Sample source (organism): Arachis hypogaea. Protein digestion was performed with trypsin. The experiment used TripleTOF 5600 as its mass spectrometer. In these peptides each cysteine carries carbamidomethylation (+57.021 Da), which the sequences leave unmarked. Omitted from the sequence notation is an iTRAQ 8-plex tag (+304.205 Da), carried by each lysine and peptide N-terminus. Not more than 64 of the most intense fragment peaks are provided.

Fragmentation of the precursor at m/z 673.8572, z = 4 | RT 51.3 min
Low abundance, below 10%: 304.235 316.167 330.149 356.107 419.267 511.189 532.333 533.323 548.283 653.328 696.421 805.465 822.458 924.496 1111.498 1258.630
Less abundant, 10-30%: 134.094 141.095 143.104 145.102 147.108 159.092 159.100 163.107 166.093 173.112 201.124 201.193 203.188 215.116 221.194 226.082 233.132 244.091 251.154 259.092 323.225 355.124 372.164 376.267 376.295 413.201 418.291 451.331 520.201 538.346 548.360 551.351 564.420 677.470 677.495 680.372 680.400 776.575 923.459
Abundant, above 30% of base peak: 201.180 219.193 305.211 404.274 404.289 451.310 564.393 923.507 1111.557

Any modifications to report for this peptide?
No, nothing to report.

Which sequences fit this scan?
VFEQDMGFLSSQNEVLLK
Reliability: confident

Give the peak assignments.
451.310 -> y1+; 404.274 -> b1+; 1111.557 -> b7+; 564.393 -> y2+; 305.211 -> cleaved tag; 923.459 -> b5+; 551.351 -> b2+; 677.495 -> y3+; 680.400 -> b3+; 1258.630 -> b8+

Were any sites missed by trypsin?
Missed sites: 0.

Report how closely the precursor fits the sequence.
The error is -15.1 ppm relative to the theoretical m/z of 673.8674.

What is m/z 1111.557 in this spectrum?
m/z 1111.557 corresponds to b7+, i.e. the first 7 residues (VFEQDMG), charge 1+.

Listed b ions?
b1, b2, b3, b5, b7 and b8.